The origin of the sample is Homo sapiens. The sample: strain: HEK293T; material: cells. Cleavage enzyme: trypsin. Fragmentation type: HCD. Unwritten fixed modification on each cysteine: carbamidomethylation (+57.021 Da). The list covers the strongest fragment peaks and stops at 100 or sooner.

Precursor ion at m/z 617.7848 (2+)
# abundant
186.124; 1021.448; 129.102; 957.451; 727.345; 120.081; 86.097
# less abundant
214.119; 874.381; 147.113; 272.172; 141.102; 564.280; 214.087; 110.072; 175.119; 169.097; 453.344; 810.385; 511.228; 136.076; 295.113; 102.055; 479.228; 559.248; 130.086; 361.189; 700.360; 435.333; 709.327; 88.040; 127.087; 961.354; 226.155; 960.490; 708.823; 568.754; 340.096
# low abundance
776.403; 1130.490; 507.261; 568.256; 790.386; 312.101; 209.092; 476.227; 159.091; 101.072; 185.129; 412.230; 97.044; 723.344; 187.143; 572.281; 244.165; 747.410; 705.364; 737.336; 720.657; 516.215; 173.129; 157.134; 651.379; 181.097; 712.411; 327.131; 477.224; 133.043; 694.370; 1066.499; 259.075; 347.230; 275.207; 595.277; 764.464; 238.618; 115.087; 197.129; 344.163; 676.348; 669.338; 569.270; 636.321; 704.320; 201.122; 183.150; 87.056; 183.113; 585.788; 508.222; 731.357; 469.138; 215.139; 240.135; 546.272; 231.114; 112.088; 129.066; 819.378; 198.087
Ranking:
- NVFM(+15.99)YGCSIK, 0.99
Formula: C54H83N13O16S2; Calculated monoisotopic mass: 1233.5522 Da; Error: +2.3 ppm; Matched intensity: 62%; Protein match: Cytosolic carboxypeptidase 1 (AGTPBP1, Q9UPW5); Protein positions: 1024-1033
Fragment annotation: {"imm. L/I": 86.097, "a1": 87.056, "imm. F": 120.081, "y1-H2O": 129.102, "y1-NH3": 130.086, "imm. C(cam)": 133.043, "imm. Y": 136.076, "y1": 147.113, "internal-SI-CO": 173.129, "internal-SI-H2O": 183.113, "a2": 186.124, "internal-SI": 201.122, "b2": 214.119, "internal-FM(+15.99)": 295.113, "b3-NH3": 344.163, "y3": 347.230, "b3": 361.189, "y8-CH4SO 2+": 479.228, "y4": 507.261, "b4": 508.222, "y8 2+": 511.228, "y5-H2O": 546.272, "y5": 564.280, "parent-CH4SO 2+": 585.788, "y6-H2O": 709.327, "y6": 727.345, "y7-CH4SO": 810.385, "y7": 874.381, "y8-CH4SO": 957.451, "y8": 1021.448}